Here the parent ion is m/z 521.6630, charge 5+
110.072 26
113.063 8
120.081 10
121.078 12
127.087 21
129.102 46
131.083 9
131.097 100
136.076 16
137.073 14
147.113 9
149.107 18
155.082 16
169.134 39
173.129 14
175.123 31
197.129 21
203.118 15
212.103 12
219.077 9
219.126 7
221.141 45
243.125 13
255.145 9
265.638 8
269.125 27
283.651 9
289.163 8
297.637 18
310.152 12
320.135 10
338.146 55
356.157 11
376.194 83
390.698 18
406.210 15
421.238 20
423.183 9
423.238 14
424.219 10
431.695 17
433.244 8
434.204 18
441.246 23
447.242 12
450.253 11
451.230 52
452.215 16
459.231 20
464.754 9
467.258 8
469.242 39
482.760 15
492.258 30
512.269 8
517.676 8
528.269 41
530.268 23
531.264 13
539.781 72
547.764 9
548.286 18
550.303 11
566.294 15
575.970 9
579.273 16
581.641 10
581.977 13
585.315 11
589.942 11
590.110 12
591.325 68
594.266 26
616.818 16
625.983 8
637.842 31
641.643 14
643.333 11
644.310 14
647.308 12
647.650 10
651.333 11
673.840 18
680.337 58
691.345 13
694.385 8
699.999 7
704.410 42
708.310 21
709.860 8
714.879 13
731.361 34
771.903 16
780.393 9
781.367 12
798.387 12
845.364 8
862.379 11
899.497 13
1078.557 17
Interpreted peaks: 289.163 is y2 +NR; 376.194 is y3 +S; 594.266 is y5 +AM[+15.9949]; 297.637 is y5(2+); 708.310 is y6 +N; 862.379 is y8 +PG; 431.695 is y8(2+); 680.337 is y19(3+); 155.082 is b2 +GP; 269.125 is b3 +N; 356.157 is b4 +S; 469.242 is b5 +L; 566.294 is b6 +P; 581.641 is b17(3+); 459.231 is y4-CH4SO; 530.268 is y5-CH4SO; 265.638 is y5-CH4SO(2+); 644.310 is y6-CH4SO; 798.387 is y8-CH4SO; 845.364 is y8-NH3; 423.183 is y8-NH3(2+); 137.073 is b2-H2O; 338.146 is b4-H2O; 451.230 is b5-H2O; 452.215 is b5-NH3; 548.286 is b6-H2O; 127.087 is a2; 441.246 is a5; 643.333 is int PSAHLH; 110.072 is H immonium; 531.264 is y5-CH4SO 13C; 581.977 is b17(3+) 13C
Rank 1: GPNSLPVPSAHLHHLANPGNAM[+15.9949]SNR
ID confidence: confident
Mods: oxidation on M22
Molecular formula: C110H174N38O34S
Precursor error: +0.4 ppm
Intensity explained: 36%
Taxon: Arabidopsis thaliana
Precursor neutral mass: 2603.279 Da
Stretches of unproven order: G1-P2, V7-N17, P18-G19, A21-M22, N24-R25

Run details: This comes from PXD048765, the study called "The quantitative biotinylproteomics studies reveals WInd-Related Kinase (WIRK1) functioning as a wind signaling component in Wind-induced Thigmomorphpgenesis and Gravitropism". The specimen is from Arabidopsis thaliana. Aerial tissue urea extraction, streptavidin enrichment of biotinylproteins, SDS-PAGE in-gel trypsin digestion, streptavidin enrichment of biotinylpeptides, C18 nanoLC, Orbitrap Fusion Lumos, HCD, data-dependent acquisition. Experimental condition: material: aerial parts; treatment: wind 4 m/s for 5 min; genotype: MKK2-TurboID transgenic. The data come from Orbitrap Fusion Lumos.